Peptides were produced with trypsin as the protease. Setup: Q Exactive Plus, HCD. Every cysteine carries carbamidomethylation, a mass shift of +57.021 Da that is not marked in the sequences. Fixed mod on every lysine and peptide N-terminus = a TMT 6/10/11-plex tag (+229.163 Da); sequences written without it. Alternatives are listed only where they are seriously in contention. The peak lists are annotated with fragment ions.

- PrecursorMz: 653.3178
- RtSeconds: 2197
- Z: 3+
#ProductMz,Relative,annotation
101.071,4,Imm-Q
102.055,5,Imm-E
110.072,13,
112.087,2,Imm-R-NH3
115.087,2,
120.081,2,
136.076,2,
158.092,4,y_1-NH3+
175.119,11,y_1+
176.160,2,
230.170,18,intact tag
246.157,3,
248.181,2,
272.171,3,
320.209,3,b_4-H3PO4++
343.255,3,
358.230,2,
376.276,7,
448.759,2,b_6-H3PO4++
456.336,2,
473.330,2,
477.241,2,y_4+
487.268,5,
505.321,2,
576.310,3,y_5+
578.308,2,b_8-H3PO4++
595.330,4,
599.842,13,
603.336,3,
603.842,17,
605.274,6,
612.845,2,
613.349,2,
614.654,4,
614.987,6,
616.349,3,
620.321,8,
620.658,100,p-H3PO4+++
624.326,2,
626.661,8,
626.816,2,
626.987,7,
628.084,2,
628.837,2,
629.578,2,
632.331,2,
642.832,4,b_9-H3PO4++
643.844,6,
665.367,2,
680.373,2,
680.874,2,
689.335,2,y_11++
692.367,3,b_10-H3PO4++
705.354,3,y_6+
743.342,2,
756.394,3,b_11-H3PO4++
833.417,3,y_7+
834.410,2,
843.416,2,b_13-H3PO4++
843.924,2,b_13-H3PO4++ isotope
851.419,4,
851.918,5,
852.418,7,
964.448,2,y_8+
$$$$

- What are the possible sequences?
  - ALS[Phospho]RQEMQEVQSSR (secure, 99%)

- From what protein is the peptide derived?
  Heterogeneous nuclear ribonucleoproteins A2/B1 (Hnrnpa2b1, O88569), residues 187 to 200.

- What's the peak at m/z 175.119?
  m/z 175.119 is assigned as y_1+, that is, the last residue (R), charge 1+.

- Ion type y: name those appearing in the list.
  y1, y4, y5, y6, y7, y8 and y11.